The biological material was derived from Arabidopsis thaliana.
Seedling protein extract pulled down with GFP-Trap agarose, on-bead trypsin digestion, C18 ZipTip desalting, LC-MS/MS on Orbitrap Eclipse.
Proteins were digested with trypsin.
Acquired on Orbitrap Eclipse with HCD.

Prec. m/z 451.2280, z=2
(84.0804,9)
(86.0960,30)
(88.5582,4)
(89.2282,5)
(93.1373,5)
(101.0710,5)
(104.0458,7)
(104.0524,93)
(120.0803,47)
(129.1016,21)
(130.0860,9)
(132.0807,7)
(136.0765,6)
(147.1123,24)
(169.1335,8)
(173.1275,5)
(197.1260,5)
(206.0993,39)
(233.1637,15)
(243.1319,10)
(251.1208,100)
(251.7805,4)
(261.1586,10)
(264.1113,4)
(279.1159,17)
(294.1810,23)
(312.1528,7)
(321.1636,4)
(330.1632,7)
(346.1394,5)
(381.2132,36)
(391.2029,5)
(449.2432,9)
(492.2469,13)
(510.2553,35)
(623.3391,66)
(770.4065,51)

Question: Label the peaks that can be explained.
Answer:
251.1208 a2
104.0524 Imm-M
623.3391 y5
770.4065 y6
120.0803 Imm-F
381.2132 y3
510.2553 y4
86.0960 Imm-L/I
147.1123 y1
294.1810 y2
129.1016 y1-H2O
279.1159 b2
233.1637 internal FI-CO
492.2469 y4-H2O
261.1586 internal FI
243.1319 internal IE
84.0804 Imm-K-NH3
130.0860 y1-NH3
312.1528 internal IES-H2O
330.1632 internal IES

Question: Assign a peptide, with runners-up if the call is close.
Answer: MFIESFK
Conf.: 0.99